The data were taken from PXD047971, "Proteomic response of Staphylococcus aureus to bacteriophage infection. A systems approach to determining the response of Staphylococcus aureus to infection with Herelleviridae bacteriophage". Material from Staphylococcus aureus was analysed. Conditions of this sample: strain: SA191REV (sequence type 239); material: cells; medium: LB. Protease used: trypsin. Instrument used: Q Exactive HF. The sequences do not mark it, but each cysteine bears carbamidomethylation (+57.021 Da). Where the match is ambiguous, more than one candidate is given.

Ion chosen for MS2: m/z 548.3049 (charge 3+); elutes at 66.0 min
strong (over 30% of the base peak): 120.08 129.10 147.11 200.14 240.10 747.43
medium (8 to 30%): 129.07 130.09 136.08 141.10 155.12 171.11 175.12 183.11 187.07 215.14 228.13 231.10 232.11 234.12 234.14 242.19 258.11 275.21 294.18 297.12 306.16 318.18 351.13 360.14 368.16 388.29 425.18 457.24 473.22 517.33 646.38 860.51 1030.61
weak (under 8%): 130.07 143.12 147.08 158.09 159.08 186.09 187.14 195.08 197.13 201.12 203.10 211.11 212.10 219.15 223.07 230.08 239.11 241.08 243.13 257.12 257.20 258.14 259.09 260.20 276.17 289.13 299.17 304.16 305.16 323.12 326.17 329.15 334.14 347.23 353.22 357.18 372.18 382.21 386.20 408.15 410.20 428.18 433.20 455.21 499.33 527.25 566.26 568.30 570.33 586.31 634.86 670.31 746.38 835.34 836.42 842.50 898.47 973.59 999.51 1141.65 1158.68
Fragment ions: {"147.11": "y1 +K", "275.21": "y2 +K", "388.29": "y3 +L", "517.33": "y4 +E", "646.38": "y5 +E", "747.43": "y6 +T", "860.51": "y7 +L", "973.59": "y8 +L", "1030.61": "y9 +G", "1158.68": "y10 +Q", "228.13": "b2 +NI", "357.18": "b3 +E", "670.31": "b6 +QQG", "129.10": "y1-H2O", "130.09": "y1-NH3", "257.20": "y2-H2O", "499.33": "y4-H2O", "842.50": "y7-H2O", "1141.65": "y10-NH3", "634.86": "y11-H2O^2+", "211.11": "b2-NH3", "200.14": "a2", "299.17": "int(QGL)", "360.14": "int(TEE)", "372.18": "int(EEL)", "473.22": "int(LTEE)"}
Plausible peptides:
  NIEQQGLLTEELKK [99%]
Monoisotopic mass: 1641.8938 Da
Error: -0.5 ppm
Cleavages seen: 12 of 13
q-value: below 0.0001
Observed mass: 1641.893 Da
Order not shown by the fragments: N1-I2